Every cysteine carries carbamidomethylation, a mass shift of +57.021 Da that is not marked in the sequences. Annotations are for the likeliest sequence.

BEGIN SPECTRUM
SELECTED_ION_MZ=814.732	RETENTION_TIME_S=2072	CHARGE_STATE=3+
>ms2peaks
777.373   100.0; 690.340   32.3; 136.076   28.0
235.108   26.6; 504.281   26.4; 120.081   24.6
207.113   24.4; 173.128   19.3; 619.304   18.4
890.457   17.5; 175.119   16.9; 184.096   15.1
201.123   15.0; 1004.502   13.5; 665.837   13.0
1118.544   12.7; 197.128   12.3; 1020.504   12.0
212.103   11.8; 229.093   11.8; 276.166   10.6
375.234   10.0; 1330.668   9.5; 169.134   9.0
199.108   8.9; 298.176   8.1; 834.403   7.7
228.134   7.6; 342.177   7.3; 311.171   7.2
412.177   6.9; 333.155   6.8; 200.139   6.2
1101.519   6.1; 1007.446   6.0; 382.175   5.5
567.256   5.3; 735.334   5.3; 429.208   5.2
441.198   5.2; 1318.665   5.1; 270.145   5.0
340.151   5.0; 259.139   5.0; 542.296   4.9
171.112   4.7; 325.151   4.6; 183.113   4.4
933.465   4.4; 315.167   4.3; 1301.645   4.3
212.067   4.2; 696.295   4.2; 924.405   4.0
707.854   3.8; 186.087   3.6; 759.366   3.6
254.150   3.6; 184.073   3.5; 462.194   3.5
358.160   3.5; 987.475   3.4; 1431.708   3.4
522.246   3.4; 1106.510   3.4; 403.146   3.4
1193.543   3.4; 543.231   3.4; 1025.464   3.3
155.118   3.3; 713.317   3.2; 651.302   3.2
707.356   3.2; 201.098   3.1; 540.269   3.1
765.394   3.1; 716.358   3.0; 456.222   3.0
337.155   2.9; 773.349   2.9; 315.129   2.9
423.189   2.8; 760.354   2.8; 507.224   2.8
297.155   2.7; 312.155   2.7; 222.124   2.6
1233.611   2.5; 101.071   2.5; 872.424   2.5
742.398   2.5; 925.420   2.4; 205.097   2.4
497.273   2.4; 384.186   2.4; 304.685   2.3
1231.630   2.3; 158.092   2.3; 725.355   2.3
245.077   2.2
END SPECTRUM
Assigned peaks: 175.119 [y(1) +R]; 276.166 [y(2) +T]; 375.234 [y(3) +V]; 504.281 [y(4) +E]; 619.304 [y(5) +D]; 690.340 [y(6) +A]; 777.373 [y(7) +S]; 890.457 [y(8) +L]; 1004.502 [y(9) +N]; 1118.544 [y(10) +N]; 1231.630 [y(11) +L]; 1318.665 [y(12) +S]; 235.108 [b(2) +YA]; 382.175 [b(3) +F]; 567.256 [b(5) +GQ]; 696.295 [b(6) +E]; 924.405 [b(7) +K(+100.02)]; 1025.464 [b(8) +T]; 158.092 [y(1)-NH3]; 259.139 [y(2)-NH3]; 759.366 [y(7)-H2O]; 760.354 [y(7)-NH3]; 987.475 [y(9)-NH3]; 1101.519 [y(10)-NH3]; 1301.645 [y(12)-NH3]; 1007.446 [b(8)-H2O]; 1106.510 [b(9)-H2O]; 1193.543 [b(10)-H2O]; 207.113 [a(2)]; 173.128 [internal-TV-CO]; 183.113 [internal-TV-H2O]; 186.087 [internal-GQ]; 200.139 [internal-LN-CO]; 201.098 [internal-NN-CO]; 201.123 [internal-TV]; 205.097 [internal-FG]; 228.134 [internal-LN]; 229.093 [internal-NN]; 245.077 [internal-DE]; 297.155 [internal-SLN-H2O]; 315.129 [internal-GQE]; 315.167 [internal-SLN]; 333.155 [internal-FGQ]; 340.151 [internal-EK(+100.02)-H2O]; 342.177 [internal-LNN]; 358.160 [internal-EK(+100.02)]; 403.146 [internal-SADE]; 429.208 [internal-SLNN]; 101.071 [Q immonium]; 120.081 [F immonium]; 136.076 [Y immonium]
Proposed sequence: YAFGQEK(+100.02)TVSLNNLSADEVTR, probability 99%
Modified residues: succinylation on K7; Chemical formula: C105H164N28O39; Calculated monoisotopic mass: 2441.1710 Da; Backbone bonds with an ion: 18 of 20; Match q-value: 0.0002; Source protein: NADH dehydrogenase [ubiquinone] 1 alpha subcomplex subunit 2 (Ndufa2, Q9CQ75); Location: 69-89; Protein's organism: Mus musculus; Precursor neutral mass: 2441.174 Da; Order taken from the database: Y1-A2, G4-Q5

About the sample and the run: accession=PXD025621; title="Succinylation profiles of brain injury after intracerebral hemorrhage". The sample originates from Mus musculus. Experimental condition: strain: C57BL/6; material: brain tissue; treatment: sham (saline injection); time: 3 days after surgery; extract: succinyllysine-enriched peptides. Proteolysis was carried out with trypsin. Tandem mass spectra were obtained on Q Exactive HF by means of HCD fragmentation.